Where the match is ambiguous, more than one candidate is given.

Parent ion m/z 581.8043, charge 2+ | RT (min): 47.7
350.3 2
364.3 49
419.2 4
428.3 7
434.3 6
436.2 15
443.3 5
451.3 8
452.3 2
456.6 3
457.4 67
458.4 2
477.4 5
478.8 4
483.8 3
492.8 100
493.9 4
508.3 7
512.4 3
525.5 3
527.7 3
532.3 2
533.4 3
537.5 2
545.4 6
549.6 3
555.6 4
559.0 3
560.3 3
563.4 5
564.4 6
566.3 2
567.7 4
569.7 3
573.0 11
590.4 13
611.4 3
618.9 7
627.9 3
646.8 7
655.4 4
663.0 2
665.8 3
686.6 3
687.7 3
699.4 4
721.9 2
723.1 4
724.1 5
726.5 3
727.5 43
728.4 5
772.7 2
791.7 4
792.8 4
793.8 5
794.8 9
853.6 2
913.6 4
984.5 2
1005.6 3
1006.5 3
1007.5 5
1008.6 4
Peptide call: [+304.2071]-TALHWAC[+57.0215]
Est. probability: 95%
Not ruled out: n/a
Precursor error: +1.3 ppm | Intensity explained: 60% | Backbone bonds with an ion: 5 of 6 | Measured neutral mass: 1161.594 Da | Termini: one end was not made by the enzyme | Residues the ladder does not order: T1-A2
Explained peaks: 364.3: b(4)++; 436.2: y(3)+; 457.4: b(5)++; 477.4: b(2)+; 492.8: b(6)++; 573.0: parent-H2O++; 590.4: b(3)+; 727.5: b(4)+; 728.4: b(4)+ M+1; 913.6: b(5)+; 984.5: b(6)+

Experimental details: Source species: Homo sapiens. Experimental condition: material: retina (macular punch inferior to fovea); mixed in multiplex: post-mortem interval 12 h and 18 h, 7 donors; fraction: high pH fraction 27% acetonitrile. The proteins were cleaved with trypsin. Note that the data were acquired on Orbitrap Eclipse with CID fragmentation. Fragment tolerance: 0.5 m/z.